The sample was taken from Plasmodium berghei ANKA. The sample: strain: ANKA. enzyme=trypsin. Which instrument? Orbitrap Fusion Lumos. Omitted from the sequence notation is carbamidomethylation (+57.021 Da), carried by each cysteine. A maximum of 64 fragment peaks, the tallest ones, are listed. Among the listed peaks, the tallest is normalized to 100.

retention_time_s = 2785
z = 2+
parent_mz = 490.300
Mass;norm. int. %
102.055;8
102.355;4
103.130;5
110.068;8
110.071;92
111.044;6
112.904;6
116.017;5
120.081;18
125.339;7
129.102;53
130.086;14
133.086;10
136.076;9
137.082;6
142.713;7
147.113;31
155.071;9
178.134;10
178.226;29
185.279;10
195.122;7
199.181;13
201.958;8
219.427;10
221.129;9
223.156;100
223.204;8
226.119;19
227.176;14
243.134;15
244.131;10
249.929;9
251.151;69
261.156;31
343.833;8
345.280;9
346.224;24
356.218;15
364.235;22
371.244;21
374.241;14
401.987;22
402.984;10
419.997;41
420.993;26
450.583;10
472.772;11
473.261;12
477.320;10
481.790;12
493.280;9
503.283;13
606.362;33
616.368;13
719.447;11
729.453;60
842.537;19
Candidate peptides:
- HILLELNK (0.99)
Calculated monoisotopic mass: 978.5862 Da | Explained intensity: 63% | Source protein: Serine/threonine-protein phosphatase (PBANKA_1020100, A0A509AL93) | Residues: 901-908 | Protein's organism: Plasmodium berghei | Observed mass: 978.585 Da
Peak annotations: {"imm(E)": 102.055, "imm(H)": 110.071, "y1-H2O+": 129.102, "y1-NH3+": 130.086, "y1+": 147.113, "internal IL-CO": 199.181, "a2+": 223.156, "internal IL": 227.176, "internal LE": 243.134, "y2-NH3+": 244.131, "b2+": 251.151, "y2+": 261.156, "b3-H2O+": 346.224, "internal LLE": 356.218, "b3+": 364.235, "y3+": 374.241, "b4+": 477.320, "prec-NH3++": 481.790, "y4+": 503.283, "b5+": 606.362, "y5+": 616.368, "b6+": 719.447, "y6+": 729.453, "y7+": 842.537}